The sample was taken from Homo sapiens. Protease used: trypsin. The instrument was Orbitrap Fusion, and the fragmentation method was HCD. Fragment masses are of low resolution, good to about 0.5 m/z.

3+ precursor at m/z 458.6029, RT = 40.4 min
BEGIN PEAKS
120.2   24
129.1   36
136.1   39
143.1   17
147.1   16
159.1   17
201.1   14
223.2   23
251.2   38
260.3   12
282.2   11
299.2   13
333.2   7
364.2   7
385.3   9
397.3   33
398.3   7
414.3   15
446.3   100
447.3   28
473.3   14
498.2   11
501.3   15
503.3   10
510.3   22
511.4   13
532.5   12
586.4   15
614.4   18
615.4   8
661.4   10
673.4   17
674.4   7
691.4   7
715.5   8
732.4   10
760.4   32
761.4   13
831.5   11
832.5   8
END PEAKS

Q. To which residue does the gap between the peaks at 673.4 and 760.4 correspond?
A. Gap: 87.0 | Match: serine (S) | Residue mass: 87.0

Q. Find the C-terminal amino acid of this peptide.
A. Lysine (K).

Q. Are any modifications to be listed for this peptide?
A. None.

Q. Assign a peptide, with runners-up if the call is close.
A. KGIFPASYIHLK [confident, 99%]

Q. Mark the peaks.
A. y1 147.1; y2 260.3; y3 397.3; y4 510.3; y5 673.4; y6 760.4; y7 831.5; b3 299.2; b4 446.3; y1-H2O 129.1; b3-NH3 282.2; b6 or b11 2+ 614.4; imm. F 120.2; imm. Y 136.1; y3 isotope 398.3; b4 isotope 447.3; y5 isotope 674.4; y6 isotope 761.4